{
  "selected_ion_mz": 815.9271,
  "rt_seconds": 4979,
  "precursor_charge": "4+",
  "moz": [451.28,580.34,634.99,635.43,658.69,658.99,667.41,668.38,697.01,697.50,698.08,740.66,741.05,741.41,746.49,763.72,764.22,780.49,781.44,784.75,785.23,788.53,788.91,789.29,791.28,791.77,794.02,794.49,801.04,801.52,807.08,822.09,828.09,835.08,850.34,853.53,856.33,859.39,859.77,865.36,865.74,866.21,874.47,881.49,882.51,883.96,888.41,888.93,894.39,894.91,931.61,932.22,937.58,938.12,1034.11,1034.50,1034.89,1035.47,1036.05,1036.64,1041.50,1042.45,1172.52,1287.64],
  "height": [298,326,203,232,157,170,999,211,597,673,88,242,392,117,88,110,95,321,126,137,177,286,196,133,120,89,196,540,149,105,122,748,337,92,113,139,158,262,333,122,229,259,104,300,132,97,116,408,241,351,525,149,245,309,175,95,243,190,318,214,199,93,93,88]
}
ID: [TMTpro]-K[TMTpro]AFNAETFTFHADMC[Carbamidomethyl]TLSEK[TMTpro] (confidence 0.99)
Mods: a TMTpro tag on the N-terminus, a TMTpro tag on K1, carbamidomethylation on C15 and a TMTpro tag on K20 | Mass error: -1.1 ppm | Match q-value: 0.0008 | Precursor neutral mass: 3259.679 Da | Order taken from the database: K1-T9, H11-A12
Identified fragments: 451.28 y1; 580.34 y2; 667.41 y3; 668.38 y3 13C; 697.01 b13^3; 741.05 b14^3; 780.49 y4; 781.44 y4 13C; 822.09 y11^2; 828.09 b16^3; 874.47 b10-H2O^2; 881.49 y5; 882.51 y5 13C; 883.96 b10^2; 1036.05 b13-H2O^2; 1041.50 y6; 1042.45 y6 13C; 1172.52 y7; 1287.64 y8

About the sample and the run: The sample was prepared from Macaca mulatta. Sample conditions: run type: fraction series; material: seminal fluid; mixed conditions: pre-THC, moderate THC, heavy THC and post-discontinuation samples plus pooled reference. The proteins were cleaved with trypsin. Acquisition instrument: Orbitrap Fusion. The fragment scans are low resolution (about ±0.5 m/z).